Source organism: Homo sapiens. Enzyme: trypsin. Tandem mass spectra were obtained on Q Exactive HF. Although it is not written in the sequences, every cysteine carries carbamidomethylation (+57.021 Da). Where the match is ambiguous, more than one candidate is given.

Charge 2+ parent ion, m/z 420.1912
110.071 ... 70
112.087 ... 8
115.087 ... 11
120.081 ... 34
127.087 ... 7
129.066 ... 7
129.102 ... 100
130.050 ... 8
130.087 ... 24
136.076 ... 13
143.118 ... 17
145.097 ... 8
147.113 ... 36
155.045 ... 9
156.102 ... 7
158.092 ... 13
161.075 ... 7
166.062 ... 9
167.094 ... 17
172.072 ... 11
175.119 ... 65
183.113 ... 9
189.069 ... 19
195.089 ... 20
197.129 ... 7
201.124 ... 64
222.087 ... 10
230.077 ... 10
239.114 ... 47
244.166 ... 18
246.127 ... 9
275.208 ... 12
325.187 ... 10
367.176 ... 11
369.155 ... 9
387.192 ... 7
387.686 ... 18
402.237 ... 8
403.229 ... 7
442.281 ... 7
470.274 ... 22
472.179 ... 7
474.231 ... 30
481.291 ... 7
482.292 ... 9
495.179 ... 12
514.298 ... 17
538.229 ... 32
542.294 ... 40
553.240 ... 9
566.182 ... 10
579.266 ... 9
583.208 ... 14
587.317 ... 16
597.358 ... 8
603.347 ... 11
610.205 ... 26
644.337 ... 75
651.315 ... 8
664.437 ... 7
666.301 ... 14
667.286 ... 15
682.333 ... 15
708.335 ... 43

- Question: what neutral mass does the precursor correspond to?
  838.368 Da. Working: subtract the proton mass 1.00728 from the m/z, then multiply by 2.

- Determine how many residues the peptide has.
  The peptide is 7 residues long.

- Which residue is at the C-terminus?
  It is arginine (R).

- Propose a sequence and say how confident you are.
  MGLSM[Oxidation]ER (confidence 0.99)

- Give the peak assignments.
  644.337  y6-CH4SO
175.119  y1
708.335  y6
538.229  y4
474.231  y4-CH4SO
189.069  b2
587.317  y5-CH4SO
158.092  y1-NH3
651.315  y5
112.087  imm R-NH3
161.075  a2

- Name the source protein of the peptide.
  Heterogeneous nuclear ribonucleoprotein M (HNRNPM, P52272), residues 525 to 531.

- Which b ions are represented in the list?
  b2.